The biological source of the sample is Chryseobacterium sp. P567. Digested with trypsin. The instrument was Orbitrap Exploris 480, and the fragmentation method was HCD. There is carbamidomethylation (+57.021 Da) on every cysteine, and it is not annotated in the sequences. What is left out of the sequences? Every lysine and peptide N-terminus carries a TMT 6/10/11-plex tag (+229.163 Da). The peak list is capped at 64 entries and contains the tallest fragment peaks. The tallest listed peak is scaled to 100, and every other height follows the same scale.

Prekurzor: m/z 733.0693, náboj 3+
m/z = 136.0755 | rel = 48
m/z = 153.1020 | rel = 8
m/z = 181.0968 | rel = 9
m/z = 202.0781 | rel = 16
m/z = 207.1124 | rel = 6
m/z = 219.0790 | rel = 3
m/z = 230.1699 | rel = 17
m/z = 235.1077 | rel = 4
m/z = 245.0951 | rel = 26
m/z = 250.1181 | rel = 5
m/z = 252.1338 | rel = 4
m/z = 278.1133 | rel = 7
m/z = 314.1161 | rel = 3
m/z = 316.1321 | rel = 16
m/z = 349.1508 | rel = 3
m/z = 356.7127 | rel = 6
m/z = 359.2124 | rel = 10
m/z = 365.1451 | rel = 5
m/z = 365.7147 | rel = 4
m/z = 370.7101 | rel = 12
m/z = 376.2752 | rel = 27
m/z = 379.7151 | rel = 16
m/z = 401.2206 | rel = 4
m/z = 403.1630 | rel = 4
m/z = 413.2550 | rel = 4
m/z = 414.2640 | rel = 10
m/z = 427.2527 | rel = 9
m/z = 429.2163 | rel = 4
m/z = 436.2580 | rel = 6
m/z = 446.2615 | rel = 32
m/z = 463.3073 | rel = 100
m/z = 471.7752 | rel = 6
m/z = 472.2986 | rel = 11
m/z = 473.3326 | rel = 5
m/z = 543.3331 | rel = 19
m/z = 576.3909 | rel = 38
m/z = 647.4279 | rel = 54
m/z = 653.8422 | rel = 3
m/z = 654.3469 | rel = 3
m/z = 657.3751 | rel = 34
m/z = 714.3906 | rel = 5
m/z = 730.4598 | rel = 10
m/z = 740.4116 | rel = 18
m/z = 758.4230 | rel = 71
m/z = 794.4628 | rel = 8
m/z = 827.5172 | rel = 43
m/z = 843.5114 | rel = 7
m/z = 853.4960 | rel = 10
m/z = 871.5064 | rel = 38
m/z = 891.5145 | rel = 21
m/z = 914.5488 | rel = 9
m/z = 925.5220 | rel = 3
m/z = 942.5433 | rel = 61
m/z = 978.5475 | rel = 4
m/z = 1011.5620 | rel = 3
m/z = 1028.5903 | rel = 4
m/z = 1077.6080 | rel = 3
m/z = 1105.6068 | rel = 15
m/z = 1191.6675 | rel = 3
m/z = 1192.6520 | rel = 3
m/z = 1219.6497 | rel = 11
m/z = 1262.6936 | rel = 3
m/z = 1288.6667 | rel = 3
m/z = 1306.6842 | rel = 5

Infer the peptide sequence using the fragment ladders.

In neutral form, the 3+ precursor at m/z 733.0693 has a mass of 2196.186 Da.

y series, C-terminal end first, starting from the mass of water plus a proton (19.018):
y1 376.2752: +357.2574 = K(+229.16)
y2 463.3073: +87.0321 = S
y3 576.3909: +113.0836 = L/I
y4 647.4279: +71.0370 = A
y5 794.4628: +147.0349 = M(+15.99)
y6 891.5145: +97.0517 = P
y7 978.5475: +87.0330 = S
Delta (MH+ - last y): 1218.65 = an unassigned stretch

b ladder as read from the N-terminus, with a proton (1.007) as the base:
b1 359.2124: +358.2051 = E with the terminal +229.16
b2 472.2986: +113.0862 = L/I
b3 543.3331: +71.0345 = A
b4 657.3751: +114.0420 = N
b5 758.4230: +101.0479 = T
b6 871.5064: +113.0834 = L/I
b7 942.5433: +71.0369 = A
b8 1105.6068: +163.0635 = Y
b9 1219.6497: +114.0429 = N
b10 1306.6842: +87.0345 = S

The matched peptide reads ELANTIAYNSPM[Oxidation]AISK and has a calculated mass of 2196.187 Da. Note that the steps do not separate L from I.

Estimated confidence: secure, 99%
Peak assignments: immonium Y at 136.0755 | int(AY-CO) at 207.1124 | int(M[Oxidation]A) at 219.0790 | cleaved tag at 230.1699 | int(AY) at 235.1077 | int(PM[Oxidation]) at 245.0951 | int(YN-CO) at 250.1181 | int(YN) at 278.1133 | int(PM[Oxidation]A) at 316.1321 | int(AYN) at 349.1508 | b1 at 359.2124 | int(YNS) at 365.1451 | y1 at 376.2752 | int(SPM[Oxidation]A) at 403.1630 | y6-CH4SO++ at 414.2640 | int(PM[Oxidation]AI) at 429.2163 | y6++ at 446.2615 | y2 at 463.3073 | b2 at 472.2986 | b3 at 543.3331 | y3 at 576.3909 | y4 at 647.4279 | b4 at 657.3751 | y5-CH4SO at 730.4598 | b5-H2O at 740.4116 | b5 at 758.4230 | y5 at 794.4628 | y6-CH4SO at 827.5172 | a6 at 843.5114 | b6-H2O at 853.4960 | b6 at 871.5064 | y6 at 891.5145 | a7 at 914.5488 | b7-NH3 at 925.5220 | b7 at 942.5433 | y7 at 978.5475 | y8-CH4SO at 1028.5903 | a8 at 1077.6080 | b8 at 1105.6068 | b9 at 1219.6497 | y10-CH4SO at 1262.6936 | b10-H2O at 1288.6667 | b10 at 1306.6842